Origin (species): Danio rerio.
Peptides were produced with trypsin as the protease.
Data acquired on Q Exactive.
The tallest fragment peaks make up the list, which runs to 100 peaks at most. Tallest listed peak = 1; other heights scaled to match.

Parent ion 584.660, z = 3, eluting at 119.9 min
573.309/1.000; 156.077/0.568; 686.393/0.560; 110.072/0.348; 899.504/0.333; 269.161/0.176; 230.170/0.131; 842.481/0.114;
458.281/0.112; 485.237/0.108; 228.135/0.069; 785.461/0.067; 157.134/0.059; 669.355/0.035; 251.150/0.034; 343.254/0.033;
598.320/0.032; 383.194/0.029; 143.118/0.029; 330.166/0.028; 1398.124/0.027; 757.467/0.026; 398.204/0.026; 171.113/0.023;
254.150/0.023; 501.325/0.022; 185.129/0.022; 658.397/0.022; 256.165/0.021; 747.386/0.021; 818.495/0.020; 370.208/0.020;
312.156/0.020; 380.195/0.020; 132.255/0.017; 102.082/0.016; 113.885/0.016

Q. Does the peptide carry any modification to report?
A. Yes. On the peptide: a TMT 6/10/11-plex tag on the N-terminus.

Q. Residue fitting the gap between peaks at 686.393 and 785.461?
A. The two peaks differ by 99.068; this matches valine (V), residue mass 99.068.

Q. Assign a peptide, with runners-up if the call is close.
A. (tmt)-IDDLVGGLAALSELH, 99%

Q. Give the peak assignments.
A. imm(H) = 110.072; GL-28 internal = 143.118; y1 = 156.077; LA-28 internal = 157.134; GL internal = 171.113; LA internal = 185.129; GGL internal = 228.135; whole tag = 230.170; y2-18 = 251.150; LAA internal = 256.165; y2 = 269.161; LSE-18 internal = 312.156; LSE internal = 330.166; b1 = 343.254; y3-18 = 380.195; y3 = 398.204; b2 = 458.281; y4 = 485.237; b3 = 573.309; y5 = 598.320; a4 = 658.397; y6 = 669.355; b4 = 686.393; a5 = 757.467; b5 = 785.461; b6 = 842.481; b7 = 899.504

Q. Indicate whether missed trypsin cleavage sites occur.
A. No missed sites.

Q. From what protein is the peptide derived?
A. Hemoglobin subunit alpha (hbaa1, Q90487), residues 75 to 89; the same sequence is also encoded elsewhere (other genes: 1).

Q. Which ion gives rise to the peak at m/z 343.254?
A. m/z 343.254 is labelled b1, which refers to the first residue (I), charge 1+.